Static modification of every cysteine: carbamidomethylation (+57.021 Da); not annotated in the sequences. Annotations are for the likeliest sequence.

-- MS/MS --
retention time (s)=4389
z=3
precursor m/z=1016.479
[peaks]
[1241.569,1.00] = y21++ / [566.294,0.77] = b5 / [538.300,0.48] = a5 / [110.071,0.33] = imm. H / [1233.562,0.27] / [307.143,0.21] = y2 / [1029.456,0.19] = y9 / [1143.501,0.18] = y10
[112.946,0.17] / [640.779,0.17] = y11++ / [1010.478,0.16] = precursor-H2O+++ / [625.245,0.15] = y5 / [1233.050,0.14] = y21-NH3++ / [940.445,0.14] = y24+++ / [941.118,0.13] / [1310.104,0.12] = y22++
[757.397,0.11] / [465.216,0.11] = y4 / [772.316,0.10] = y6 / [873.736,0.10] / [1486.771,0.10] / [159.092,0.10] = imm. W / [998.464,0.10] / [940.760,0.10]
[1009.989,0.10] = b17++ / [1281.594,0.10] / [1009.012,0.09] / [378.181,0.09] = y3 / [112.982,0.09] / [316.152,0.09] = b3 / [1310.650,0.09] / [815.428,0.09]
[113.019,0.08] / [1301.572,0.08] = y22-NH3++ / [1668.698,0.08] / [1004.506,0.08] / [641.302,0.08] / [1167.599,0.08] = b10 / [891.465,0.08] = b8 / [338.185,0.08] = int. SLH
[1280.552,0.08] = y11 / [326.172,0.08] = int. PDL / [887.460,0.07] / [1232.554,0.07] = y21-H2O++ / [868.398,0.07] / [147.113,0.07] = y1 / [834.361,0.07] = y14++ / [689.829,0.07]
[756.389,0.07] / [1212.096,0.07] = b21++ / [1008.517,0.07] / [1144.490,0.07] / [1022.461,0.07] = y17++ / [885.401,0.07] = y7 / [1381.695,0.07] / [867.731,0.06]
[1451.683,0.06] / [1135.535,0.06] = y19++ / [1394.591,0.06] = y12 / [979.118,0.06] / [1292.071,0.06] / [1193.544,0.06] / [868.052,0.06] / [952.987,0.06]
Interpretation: LDSLHPDLIYNVSWNHNGSLFCSACK
Chance of being right: 0.99
Modified residues: only the fixed ones | Intensity explained: 67% | Backbone bonds with an ion: 20 of 25 | Taxon: Homo sapiens | Measured neutral mass: 3046.415 Da | Stretches of unproven order: L1-D2, P6-D7, N11-V12, S13-W14, G18-S19

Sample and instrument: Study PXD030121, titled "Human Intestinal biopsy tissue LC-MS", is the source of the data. Origin (species): Homo sapiens. Conditions of this sample: material: colon biopsy tissue; clinical group: severe ulcerative colitis; treatment: none (no infliximab history). The proteins underwent trypsin digestion. Tandem mass spectra were obtained on Orbitrap Exploris 480 by means of HCD fragmentation.